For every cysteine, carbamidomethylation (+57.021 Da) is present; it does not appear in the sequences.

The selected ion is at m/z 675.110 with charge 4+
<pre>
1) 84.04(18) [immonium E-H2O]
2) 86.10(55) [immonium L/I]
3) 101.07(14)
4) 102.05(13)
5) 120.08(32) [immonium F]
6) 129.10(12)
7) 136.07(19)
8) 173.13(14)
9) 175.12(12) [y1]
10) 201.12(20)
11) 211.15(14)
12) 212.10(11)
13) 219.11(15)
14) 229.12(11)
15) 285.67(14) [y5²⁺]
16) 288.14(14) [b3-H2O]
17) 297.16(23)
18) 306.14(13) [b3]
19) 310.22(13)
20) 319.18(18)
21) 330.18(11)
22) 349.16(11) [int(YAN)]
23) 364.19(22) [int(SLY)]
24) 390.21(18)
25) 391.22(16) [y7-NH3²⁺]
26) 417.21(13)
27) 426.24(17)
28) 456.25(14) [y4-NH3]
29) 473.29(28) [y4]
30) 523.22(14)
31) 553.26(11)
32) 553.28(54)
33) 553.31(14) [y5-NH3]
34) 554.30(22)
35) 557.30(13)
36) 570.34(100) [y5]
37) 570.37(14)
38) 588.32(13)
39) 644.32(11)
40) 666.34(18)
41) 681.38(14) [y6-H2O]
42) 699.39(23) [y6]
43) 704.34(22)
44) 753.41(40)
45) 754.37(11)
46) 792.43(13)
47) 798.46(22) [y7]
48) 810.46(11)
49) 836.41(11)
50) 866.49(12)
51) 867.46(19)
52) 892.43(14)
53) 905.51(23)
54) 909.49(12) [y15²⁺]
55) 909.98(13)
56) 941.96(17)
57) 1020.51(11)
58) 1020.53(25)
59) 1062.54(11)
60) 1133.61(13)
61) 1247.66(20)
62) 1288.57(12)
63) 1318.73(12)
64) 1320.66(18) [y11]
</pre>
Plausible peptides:
* AFSLYANIDILRPYFDVEPAQVR (confidence 0.90)
Mods: none
Share of listed intensity explained: 38%
Cleavages seen: 8 of 22
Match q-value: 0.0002
Organism: Homo sapiens
Order not fixed by the main ion series: A1-S3, L4-I8, D9-R12, P13-D16, A20-V22

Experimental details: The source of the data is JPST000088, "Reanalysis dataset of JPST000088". Sample source (organism): Homo sapiens. Raw data were re-searched with three search engines and a combined score under target-decoy FDR control. Runs are repeated analyses of the same fibroblast line, with no experimental groups. Proteolytic enzyme: trypsin. Which instrument? TripleTOF 5600.